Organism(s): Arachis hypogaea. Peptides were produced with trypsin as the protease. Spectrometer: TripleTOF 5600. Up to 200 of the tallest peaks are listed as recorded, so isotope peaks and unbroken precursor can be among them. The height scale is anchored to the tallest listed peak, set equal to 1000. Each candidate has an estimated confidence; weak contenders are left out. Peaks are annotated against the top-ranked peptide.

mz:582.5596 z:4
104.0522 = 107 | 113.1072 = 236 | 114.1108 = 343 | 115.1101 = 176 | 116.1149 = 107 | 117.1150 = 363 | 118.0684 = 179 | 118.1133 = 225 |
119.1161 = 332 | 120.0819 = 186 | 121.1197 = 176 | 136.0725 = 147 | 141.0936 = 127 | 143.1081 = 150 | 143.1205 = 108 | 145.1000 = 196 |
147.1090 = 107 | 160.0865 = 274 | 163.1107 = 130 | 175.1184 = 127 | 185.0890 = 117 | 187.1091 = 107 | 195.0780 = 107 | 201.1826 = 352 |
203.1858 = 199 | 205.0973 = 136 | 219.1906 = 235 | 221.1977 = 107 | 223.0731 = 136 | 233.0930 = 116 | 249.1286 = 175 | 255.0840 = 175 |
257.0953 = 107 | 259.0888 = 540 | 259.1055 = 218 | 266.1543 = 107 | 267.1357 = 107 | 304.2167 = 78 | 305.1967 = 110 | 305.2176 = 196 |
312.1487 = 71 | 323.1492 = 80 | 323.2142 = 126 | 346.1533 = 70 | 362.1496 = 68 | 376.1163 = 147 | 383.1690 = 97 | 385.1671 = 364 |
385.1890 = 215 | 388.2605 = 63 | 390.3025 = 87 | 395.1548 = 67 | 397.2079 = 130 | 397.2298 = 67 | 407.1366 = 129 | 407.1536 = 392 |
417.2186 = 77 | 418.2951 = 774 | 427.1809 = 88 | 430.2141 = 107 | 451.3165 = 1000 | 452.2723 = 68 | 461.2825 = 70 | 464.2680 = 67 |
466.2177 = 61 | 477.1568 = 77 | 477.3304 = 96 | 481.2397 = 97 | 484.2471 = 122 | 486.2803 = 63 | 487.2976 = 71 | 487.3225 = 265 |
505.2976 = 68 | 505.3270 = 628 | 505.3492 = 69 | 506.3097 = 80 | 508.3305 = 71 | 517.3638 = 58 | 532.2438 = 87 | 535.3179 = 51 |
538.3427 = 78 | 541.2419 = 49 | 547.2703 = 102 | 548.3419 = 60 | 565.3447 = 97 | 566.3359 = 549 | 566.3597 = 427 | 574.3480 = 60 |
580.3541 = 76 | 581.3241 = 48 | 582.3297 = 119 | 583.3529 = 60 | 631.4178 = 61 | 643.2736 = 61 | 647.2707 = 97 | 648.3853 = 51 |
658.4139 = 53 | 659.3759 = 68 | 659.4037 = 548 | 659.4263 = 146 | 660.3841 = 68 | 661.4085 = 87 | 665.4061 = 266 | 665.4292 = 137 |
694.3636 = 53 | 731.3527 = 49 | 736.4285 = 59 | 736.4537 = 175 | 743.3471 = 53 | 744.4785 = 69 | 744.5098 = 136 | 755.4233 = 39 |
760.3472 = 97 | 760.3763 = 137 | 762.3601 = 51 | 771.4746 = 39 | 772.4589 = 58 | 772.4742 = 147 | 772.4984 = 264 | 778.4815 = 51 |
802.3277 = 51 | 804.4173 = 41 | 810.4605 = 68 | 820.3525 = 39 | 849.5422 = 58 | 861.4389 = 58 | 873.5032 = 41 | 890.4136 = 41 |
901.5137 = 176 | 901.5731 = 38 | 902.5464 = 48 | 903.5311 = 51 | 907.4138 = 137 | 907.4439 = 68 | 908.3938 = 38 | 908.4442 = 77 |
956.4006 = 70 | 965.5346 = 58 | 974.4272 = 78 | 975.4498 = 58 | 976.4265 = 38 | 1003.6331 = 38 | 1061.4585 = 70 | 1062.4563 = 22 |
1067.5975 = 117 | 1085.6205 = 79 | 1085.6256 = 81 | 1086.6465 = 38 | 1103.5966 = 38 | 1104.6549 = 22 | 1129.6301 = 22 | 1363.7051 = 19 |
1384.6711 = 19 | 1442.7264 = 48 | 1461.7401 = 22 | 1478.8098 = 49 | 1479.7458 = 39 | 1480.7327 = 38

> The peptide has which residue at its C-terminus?
Residue: lysine (K).

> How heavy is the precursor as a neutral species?
In daltons, 2326.209, from (m/z − 1.00728) × 4.

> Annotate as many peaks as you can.
y1 +K[+304.2054] at 451.3165, y2 +D at 566.3359, y3 +V at 665.4061, y4 +A at 736.4537, y5 +L at 849.5422, b1 +[+304.2054]-L at 418.2951, b2 +S at 505.3270, b4 +PG at 659.4037, b5 +L at 772.4984, b6 +E at 901.5137, b8 +TT at 1103.5966, b10 +ME at 1363.7051, y2-H2O at 548.3419, y3-NH3 at 648.3853, b2-H2O at 487.3225, b8-H2O at 1085.6205, a1 at 390.3025, a2 at 477.3304, a5 at 744.4785, internal MED at 376.1163, internal PGLE at 397.2079, internal TMED at 477.1568, imm. M at 104.0522, tag reporter at 113.1072, tag reporter at 114.1108, tag reporter at 115.1101, tag reporter at 116.1149, tag reporter at 117.1150, tag reporter at 118.1133, tag reporter at 119.1161, tag reporter at 121.1197

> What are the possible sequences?
1. [+304.2054]-LSPGLETTMEDLAVDK[+304.2054] | 0.99

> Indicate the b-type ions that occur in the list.
b1, b2, b4, b5, b6, b8 and b10.

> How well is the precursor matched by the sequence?
Against the calculated m/z of 582.5711, the error is -19.7 ppm.